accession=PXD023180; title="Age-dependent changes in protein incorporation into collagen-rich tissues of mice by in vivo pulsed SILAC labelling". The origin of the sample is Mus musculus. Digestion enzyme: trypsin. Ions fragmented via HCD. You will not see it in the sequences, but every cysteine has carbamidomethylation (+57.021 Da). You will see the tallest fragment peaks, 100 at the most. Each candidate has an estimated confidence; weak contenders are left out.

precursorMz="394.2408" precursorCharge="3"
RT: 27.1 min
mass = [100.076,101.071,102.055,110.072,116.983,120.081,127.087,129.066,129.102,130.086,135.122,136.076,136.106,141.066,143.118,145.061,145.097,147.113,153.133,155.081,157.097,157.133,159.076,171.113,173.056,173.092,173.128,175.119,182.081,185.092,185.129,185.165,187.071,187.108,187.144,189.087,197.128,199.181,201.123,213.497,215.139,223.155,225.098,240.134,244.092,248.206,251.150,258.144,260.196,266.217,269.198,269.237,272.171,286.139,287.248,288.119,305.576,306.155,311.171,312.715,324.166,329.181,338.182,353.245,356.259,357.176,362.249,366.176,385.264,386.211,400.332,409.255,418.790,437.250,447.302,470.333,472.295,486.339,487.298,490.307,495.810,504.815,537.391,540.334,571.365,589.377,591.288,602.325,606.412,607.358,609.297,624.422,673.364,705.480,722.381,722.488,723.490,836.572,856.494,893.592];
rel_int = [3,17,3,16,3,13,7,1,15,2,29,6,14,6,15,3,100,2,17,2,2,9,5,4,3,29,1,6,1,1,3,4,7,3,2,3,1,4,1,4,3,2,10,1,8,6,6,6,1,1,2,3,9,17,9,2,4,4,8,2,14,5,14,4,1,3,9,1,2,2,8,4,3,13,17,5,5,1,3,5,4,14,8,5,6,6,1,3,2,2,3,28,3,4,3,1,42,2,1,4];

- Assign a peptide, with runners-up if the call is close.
  TADGIVSHLK[Label:13C(6)]K[Label:13C(6)]
ID confidence: 0.99

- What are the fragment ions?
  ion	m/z
immonium H	110.072
y1-H2O+	135.122
y1-NH3+	136.106
int. GI-CO	143.118
int. DG-CO	145.061
a2+	145.097
y1+	153.133
b2-H2O+	155.081
int. AD-CO	159.076
int. GI	171.113
int. DG	173.056
b2+	173.092
int. AD	187.071
int. VS	187.108
int. HL-CO	223.155
int. SH	225.098
int. ADG	244.092
int. LK[Label:13C(6)]	248.206
int. HL	251.150
y4++	269.198
y2-H2O+	269.237
int. DGI	286.139
y2+	287.248
b3+	288.119
int. VSH-H2O	306.155
y5++	312.715
int. VSH	324.166
int. SHL	338.182
y6-H2O++	353.245
int. ADGI	357.176
y6++	362.249
int. HLK[Label:13C(6)]	385.264
y3+	400.332
y7++	418.790
int. IVSH	437.250
y8++	447.302
int. SHLK[Label:13C(6)]	472.295
y9-H2O++	495.810
y9++	504.815
y4+	537.391
y10++	540.334
y5-H2O+	606.412
y5+	624.422
y6-H2O+	705.480
y6+	723.490
y7+	836.572
y8+	893.592

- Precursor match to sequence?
  With a calculated m/z of 394.2411, the error comes to -0.7 ppm.

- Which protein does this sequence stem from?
  Protein disulfide-isomerase A3 (Pdia3, P27773), residues 120 to 130.

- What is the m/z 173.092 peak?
  You are looking at b2+ at m/z 173.092, which corresponds to the first 2 residues (TA), charge 1+.